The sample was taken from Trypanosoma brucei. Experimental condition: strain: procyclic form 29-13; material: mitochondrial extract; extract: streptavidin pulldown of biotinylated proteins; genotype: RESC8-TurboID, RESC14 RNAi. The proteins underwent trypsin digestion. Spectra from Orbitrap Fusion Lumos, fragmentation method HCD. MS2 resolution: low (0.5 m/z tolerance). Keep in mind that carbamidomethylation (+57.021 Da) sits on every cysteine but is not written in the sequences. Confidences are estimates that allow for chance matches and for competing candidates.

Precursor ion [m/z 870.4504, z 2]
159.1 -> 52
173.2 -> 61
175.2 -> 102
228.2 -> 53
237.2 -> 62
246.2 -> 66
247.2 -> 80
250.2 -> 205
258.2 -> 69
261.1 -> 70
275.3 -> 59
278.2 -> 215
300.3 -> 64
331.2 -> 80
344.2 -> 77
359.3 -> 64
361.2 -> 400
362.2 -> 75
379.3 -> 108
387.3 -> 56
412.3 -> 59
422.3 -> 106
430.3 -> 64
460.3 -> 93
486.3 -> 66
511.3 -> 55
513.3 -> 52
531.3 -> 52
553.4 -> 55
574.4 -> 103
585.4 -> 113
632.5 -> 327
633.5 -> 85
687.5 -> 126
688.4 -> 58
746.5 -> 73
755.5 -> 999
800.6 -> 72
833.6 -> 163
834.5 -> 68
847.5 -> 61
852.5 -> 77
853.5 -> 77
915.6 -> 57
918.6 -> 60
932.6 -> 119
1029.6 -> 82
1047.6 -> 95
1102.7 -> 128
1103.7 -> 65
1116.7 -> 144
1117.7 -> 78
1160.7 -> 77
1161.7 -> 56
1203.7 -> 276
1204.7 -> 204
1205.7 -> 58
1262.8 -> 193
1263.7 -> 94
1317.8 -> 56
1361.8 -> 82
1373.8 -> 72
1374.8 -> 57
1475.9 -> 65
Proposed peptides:
* NYTVCGLVSNPLFQK [99%]
Modifications: only the fixed ones | Formula: C78H122N20O23S | Monoisotopic mass: 1738.8712 Da | Mass error: +8.6 ppm | Neutral mass: 1738.886 Da | Residues whose order the peaks leave open: N1-Y2, G6-L7, Q14-K15
Assignments: 275.3: y2 | 422.3: y3 | 632.5: y5 | 746.5: y6 | 833.6: y7 | 932.6: y8 | 1102.7: y10 | 1262.8: y11 | 1361.8: y12 | 278.2: b2 | 379.3: b3 | 1205.7: b11 | 258.2: y2-NH3 | 915.6: y8-NH3 | 261.1: b2-NH3 | 361.2: b3-H2O | 460.3: b4-H2O | 250.2: a2 | 633.5: y5 iso1 | 834.5: y7 iso1 | 1103.7: y10 iso1 | 1263.7: y11 iso1